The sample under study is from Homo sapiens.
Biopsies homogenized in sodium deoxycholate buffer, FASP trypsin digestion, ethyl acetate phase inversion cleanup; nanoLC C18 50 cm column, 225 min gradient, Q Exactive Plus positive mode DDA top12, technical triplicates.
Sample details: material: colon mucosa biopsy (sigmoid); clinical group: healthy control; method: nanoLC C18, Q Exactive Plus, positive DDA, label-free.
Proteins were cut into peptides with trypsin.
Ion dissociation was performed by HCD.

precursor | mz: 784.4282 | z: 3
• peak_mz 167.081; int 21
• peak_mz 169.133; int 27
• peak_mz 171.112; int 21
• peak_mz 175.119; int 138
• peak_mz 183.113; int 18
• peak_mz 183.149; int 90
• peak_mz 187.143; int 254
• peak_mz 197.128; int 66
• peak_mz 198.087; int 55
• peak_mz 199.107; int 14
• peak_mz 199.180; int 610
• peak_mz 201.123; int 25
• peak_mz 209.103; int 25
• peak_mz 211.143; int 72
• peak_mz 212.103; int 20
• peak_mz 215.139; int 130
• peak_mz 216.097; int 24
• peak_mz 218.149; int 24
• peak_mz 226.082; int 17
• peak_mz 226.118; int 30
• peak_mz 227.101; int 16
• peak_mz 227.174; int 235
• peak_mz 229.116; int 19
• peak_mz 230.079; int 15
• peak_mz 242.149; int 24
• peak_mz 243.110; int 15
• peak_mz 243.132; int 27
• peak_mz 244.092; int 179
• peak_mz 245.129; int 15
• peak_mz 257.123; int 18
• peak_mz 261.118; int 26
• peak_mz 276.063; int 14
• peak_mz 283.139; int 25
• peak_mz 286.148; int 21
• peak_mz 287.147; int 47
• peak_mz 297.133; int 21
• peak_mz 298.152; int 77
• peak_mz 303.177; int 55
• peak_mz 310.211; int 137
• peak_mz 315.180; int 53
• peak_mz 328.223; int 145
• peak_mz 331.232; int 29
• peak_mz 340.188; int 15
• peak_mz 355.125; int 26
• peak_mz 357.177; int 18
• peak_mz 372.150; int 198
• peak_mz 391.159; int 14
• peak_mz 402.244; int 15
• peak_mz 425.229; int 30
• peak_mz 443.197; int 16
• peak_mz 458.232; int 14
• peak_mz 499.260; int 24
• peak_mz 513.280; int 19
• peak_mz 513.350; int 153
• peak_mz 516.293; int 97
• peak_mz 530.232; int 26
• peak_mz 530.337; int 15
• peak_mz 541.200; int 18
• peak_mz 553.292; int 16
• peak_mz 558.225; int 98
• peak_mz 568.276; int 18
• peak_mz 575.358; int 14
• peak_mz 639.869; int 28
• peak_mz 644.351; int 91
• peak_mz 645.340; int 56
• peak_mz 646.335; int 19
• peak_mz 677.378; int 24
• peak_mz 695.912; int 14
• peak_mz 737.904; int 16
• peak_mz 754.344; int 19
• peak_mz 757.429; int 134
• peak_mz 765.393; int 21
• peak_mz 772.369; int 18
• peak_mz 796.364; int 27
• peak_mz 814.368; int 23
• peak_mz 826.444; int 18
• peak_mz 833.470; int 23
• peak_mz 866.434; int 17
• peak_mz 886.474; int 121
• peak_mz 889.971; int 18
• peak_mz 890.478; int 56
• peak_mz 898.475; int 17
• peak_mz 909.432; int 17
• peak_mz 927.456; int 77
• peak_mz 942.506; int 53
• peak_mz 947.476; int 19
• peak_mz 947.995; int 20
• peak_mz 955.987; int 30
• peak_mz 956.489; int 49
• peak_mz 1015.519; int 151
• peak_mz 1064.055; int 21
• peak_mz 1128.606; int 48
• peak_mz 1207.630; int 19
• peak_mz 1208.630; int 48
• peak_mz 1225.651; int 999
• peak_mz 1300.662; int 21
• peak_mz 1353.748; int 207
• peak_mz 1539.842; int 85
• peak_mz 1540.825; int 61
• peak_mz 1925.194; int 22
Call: LITIN(deam)QQWKPIEELQNVQR
Reliability: 90%
Modified residues: deamidation on N5; Chemical formula: C105H171N29O32; Calculated monoisotopic mass: 2350.2645 Da; Precursor mass error: -0.7 ppm; Matched intensity: 74%; Backbone bonds with an ion: 16 of 18; From protein: Normal mucosa of esophagus-specific gene 1 protein (NMES1, Q9C002); Protein's organism: Homo sapiens; Stretches of unproven order: none
Matched peaks: 175.12 -> y1, 183.15 -> PI-CO internal, 187.14 -> IT-CO internal, 197.13 -> IT-H2O internal, 199.18 -> a2, 201.12 -> IN(deam)-CO internal, 211.14 -> PI internal, 215.14 -> IT internal, 216.10 -> N(deam)Q-CO internal, 227.17 -> b2, 229.12 -> IN(deam) internal, 242.15 -> LQ internal, 243.11 -> QN internal, 243.13 -> IE internal, 244.09 -> N(deam)Q internal, 257.12 -> QQ internal, 286.15 -> y2-NH3, 303.18 -> y2, 310.21 -> b3-H2O, 315.18 -> WK internal, 328.22 -> b3, 340.19 -> PIE internal, 357.18 -> IN(deam)Q internal, 372.15 -> N(deam)QQ internal, 402.24 -> y3, 499.26 -> y4-NH3, 516.29 -> y4, 644.35 -> y5, 677.38 -> y11++, 757.43 -> y6, 886.47 -> y7, 889.97 -> y14-NH3++, 898.48 -> y14++, 947.48 -> y15-NH3++, 955.99 -> y15++, 956.49 -> y15++ 13C, 1015.52 -> y8, 1128.61 -> y9, 1207.63 -> y10-H2O, 1208.63 -> y10-NH3, 1225.65 -> y10, 1353.75 -> y11, 1539.84 -> y12